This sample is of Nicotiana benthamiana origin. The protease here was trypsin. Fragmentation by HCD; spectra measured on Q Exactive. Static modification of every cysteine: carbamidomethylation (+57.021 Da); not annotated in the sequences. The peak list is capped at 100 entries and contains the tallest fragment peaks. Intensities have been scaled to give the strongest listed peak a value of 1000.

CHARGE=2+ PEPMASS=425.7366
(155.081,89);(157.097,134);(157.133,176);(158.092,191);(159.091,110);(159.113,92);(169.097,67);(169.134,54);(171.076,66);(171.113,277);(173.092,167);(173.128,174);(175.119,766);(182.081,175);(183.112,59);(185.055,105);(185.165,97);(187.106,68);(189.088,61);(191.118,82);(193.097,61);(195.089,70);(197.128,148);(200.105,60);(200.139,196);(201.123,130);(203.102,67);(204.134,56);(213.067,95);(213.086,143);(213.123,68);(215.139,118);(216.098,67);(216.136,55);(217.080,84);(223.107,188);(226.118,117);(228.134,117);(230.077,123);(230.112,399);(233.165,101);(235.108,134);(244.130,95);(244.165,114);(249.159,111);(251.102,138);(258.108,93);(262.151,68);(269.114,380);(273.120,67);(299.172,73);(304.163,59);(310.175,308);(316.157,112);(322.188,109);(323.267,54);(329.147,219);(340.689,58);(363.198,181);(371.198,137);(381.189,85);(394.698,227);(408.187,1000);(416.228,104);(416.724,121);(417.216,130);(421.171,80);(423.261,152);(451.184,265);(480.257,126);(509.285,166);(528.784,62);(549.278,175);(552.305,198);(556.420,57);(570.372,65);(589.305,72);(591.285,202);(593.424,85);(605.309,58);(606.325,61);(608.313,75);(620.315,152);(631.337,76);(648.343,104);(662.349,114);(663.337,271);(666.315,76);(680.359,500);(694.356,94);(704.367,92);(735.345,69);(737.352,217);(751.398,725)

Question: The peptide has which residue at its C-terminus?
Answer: Lysine, written K.

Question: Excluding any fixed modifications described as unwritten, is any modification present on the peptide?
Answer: None to report.

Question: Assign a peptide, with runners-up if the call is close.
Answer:
1. VAQEIYK, probability 99%

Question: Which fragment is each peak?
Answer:
ion	m/z
b2	171.113
b3	299.172
y2	310.175
int(AQE)	329.147
y5 2+	340.689
y3	423.261
y4	552.305
y5-H2O	662.349
y5-NH3	663.337
y5	680.359
b6	704.367
y6	751.398

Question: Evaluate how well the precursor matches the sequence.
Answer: Referenced to the computed m/z of 425.7371, the error is -1.1 ppm.